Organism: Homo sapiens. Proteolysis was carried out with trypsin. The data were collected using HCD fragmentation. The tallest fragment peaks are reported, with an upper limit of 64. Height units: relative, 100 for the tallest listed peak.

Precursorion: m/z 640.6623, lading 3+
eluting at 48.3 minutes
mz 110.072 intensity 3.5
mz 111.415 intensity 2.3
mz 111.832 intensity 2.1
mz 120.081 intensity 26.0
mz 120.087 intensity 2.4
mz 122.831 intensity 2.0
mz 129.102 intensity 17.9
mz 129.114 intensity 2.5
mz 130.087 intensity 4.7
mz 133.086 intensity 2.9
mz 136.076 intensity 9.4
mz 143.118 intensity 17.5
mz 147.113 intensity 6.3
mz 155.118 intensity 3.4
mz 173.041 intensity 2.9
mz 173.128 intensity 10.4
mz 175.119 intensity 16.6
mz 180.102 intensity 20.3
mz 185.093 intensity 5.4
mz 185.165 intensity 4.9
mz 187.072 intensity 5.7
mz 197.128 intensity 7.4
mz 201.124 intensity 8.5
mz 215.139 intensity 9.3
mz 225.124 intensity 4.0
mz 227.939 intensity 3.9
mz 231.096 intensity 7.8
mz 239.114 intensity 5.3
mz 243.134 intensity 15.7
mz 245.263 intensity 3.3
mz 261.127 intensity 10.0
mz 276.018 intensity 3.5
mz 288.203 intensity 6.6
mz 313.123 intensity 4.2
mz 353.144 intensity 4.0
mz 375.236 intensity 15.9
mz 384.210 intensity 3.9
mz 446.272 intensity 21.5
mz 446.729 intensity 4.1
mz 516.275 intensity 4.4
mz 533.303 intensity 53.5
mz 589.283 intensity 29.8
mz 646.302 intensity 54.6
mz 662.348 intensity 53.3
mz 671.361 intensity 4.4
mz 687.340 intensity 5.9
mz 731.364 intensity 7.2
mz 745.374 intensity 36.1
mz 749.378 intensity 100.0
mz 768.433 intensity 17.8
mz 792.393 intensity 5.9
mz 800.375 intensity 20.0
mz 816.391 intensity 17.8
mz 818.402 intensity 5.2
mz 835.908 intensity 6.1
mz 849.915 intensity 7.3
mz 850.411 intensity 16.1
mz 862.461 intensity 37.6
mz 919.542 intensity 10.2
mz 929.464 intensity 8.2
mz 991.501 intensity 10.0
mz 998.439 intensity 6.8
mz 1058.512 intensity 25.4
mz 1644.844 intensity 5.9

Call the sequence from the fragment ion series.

Precursor (3+) at m/z 640.6623: neutral mass 1918.965 Da.

y series (read from the C-terminus; start 19.018, water plus a proton):
y1 175.119: +156.101 = R
y2 288.203: +113.084 = L/I
y3 375.236: +87.033 = S
y4 446.272: +71.036 = A
y5 533.303: +87.031 = S
y6 662.348: +129.045 = E
y7 749.378: +87.030 = S
y8 862.461: +113.083 = L/I
y9 991.501: +129.040 = E
Intact peptide (MH+) less the final y ion: 928.47 = a gap of unknown composition

b ladder as read from the N-terminus, with a proton (1.007) as the base:
b(n) 687.340: +686.333 = a gap of unknown composition
b(n) 816.391: +129.051 = E
b(n) 929.464: +113.073 = L/I
b(n) 1058.512: +129.048 = E

Combined: [686.333 Da]ELELSESASLR. These steps give only the mass of each gap. Mass does not tell L from I, so L stands for either.

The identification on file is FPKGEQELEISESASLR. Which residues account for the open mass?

Gap 686.333 -> FPKGEQ (686.339)
The peptide's calculated mass is 1918.964 Da.

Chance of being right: 0.99
Matched peaks:
120.081,imm. F
129.114,imm. R
173.128,int IS-CO
175.119,y1
187.072,int GE
201.124,int IS
215.139,int EL-CO
225.124,int EL-H2O
243.134,int EL
288.203,y2
375.236,y3
446.272,y4
516.275,y5-NH3
533.303,y5
662.348,y6
687.340,b6
731.364,y7-H2O
749.378,y7
816.391,b7
862.461,y8
929.464,b8
991.501,y9
1058.512,b9